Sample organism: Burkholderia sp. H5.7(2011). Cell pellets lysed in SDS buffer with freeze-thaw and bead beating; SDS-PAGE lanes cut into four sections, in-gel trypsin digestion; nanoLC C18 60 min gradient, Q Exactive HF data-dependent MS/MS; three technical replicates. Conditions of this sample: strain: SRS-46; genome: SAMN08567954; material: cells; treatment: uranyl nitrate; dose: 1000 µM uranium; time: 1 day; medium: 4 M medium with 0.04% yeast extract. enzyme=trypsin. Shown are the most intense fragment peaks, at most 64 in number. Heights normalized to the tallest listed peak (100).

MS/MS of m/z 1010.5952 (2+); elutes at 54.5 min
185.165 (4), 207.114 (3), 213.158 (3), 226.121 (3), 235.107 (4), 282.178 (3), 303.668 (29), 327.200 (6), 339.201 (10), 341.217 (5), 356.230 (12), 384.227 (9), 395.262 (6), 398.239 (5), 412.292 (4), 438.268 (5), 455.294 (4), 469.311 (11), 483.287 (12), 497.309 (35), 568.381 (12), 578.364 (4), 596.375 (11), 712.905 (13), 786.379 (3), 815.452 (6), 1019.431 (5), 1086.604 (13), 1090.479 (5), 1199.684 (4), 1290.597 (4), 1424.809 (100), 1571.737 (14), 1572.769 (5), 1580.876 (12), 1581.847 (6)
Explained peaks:
- 815.45: y8+
- 1086.60: y11+
- 1199.68: y12+
- 1424.81: y14+
- 712.91: y14++
- 1580.88: y16+
- 213.16: b2+
- 341.22: b4+
- 497.31: b6+
- 596.38: b7+
- 578.36: b7-H2O+
- 185.17: a2+
- 469.31: a6+
- 568.38: a7+
- 327.20: internal VAGV
- 339.20: internal PQI
- 398.24: internal IANV
- 438.27: internal VPQI
Call: IVAGVGVPQISAIANVAEALK - 90%
Modified residues: none; Chemical formula: C91H158N24O27; Theoretical neutral mass: 2019.1728 Da; Precursor mass error: +1.5 ppm; Bonds covered: 8 of 20; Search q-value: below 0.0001; Protein: Inosine-5'-monophosphate dehydrogenase (guaB, A0AA88Z1P6); Position in protein: 307-327